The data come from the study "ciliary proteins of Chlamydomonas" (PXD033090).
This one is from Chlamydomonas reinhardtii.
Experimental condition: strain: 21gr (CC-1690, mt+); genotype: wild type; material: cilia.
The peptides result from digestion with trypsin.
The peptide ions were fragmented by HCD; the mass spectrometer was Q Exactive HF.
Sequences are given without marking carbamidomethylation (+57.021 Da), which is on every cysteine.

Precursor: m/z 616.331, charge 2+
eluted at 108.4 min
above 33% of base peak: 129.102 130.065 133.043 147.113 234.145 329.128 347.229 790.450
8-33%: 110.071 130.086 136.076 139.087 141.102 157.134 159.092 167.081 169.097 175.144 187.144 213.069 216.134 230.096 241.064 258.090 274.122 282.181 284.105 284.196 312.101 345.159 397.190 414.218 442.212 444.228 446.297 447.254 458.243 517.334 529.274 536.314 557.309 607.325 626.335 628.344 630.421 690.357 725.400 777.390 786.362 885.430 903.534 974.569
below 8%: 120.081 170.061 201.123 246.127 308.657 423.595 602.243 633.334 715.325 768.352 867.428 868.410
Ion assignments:
129.102: y1-H2O+
130.086: y1-NH3+
133.043: a1+
141.102: internal PA-CO
147.113: y1+
169.097: internal PA
201.123: internal LS
216.134: y2-H2O+
230.096: a2+
234.145: y2+
246.127: internal LC-CO
258.090: b2+
274.122: internal LC
282.181: internal PAL
284.196: internal LAV
329.128: b3+
345.159: internal ALC
347.229: y3+
414.218: a4+
442.212: b4+
444.228: internal CLAV
446.297: y4+
458.243: internal ALCL
517.334: y5+
536.314: y10++
602.243: b5+
607.325: prec-H2O++
626.335: internal PALCLA
630.421: y6+
715.325: b6+
768.352: b7-H2O+
786.362: b7+
790.450: y7+
867.428: b8-H2O+
885.430: b8+
903.534: y8+
974.569: y9+
Candidate: CPALCLAVLSK (confidence 0.99)
Modifications: only the fixed ones
Formula: C53H94N14O15S2
Backbone bonds with an ion: 10 of 10